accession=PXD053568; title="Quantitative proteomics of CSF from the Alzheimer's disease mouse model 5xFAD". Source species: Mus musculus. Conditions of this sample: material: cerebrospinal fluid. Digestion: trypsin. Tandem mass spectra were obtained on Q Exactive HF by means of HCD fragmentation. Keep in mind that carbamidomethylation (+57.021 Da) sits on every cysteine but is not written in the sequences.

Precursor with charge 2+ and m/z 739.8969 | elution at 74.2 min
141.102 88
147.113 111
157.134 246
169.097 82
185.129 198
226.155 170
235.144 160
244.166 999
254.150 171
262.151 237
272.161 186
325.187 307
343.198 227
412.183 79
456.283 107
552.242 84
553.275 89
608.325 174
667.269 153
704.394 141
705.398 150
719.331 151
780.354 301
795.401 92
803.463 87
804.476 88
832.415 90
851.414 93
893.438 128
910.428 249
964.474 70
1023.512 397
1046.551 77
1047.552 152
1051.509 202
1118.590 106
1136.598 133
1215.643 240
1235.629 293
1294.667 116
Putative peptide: ALSAILDIEHGDPK 0.99
PTMs: none | Elemental formula: C65H107N17O22 | Calculated mass: 1477.7777 Da | Matched intensity: 58%
Interpreted peaks: [(244.17, "y2"), (1023.51, "y9"), (325.19, "b4-H2O"), (1235.63, "b12"), (910.43, "y8"), (157.13, "a2"), (343.20, "b4"), (185.13, "b2"), (272.16, "b3"), (254.15, "b3-H2O"), (226.16, "y2-H2O"), (1136.60, "y10"), (1294.67, "y12"), (147.11, "y1"), (456.28, "b5"), (1118.59, "y10-H2O"), (795.40, "y7"), (553.28, "y5")]